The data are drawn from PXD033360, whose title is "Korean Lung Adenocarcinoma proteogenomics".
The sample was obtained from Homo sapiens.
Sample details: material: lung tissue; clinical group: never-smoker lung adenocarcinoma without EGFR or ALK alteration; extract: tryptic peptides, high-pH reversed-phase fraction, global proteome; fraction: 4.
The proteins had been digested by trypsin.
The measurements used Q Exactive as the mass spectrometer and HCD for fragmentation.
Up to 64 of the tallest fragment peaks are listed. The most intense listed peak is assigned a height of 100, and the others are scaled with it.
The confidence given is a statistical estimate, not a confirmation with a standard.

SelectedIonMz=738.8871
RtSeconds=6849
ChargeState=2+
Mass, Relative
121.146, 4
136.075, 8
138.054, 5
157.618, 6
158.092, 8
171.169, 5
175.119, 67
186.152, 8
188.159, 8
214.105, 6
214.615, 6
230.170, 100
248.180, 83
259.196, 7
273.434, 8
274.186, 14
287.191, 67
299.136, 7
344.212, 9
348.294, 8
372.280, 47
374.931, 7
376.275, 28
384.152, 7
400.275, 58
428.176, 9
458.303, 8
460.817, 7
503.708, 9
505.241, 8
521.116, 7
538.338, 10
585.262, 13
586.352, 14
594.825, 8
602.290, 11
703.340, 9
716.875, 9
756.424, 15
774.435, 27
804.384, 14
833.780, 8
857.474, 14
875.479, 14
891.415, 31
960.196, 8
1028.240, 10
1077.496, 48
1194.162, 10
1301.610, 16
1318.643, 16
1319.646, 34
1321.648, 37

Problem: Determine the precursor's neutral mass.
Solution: Using (m/z − 1.00728) × 2, the mass is 1475.760 Da.

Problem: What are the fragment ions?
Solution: y1 +R 175.119, y4 +SNE 505.241, y5 +P 602.290, y6 +T 703.340, y7 +T 804.384, y8 +S 891.415, y9 +W 1077.496, b1 +(tmt)-G 287.191, b2 +I 400.275, b3 +W 586.352, b5 +ST 774.435, b6 +T 875.479, y1-NH3 158.092, y5-NH3 585.262, b5-H2O 756.424, b6-H2O 857.474, a1 259.196, a2 372.280, internal PSN 299.136, internal PSNE 428.176, whole tag 230.170

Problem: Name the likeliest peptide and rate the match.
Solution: (tmt)-GIWSTTPSNER
Certainty: 99%

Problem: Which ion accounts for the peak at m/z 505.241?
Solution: At m/z 505.241 the ion is y4, which denotes the last 4 residues (SNER), charge 1+.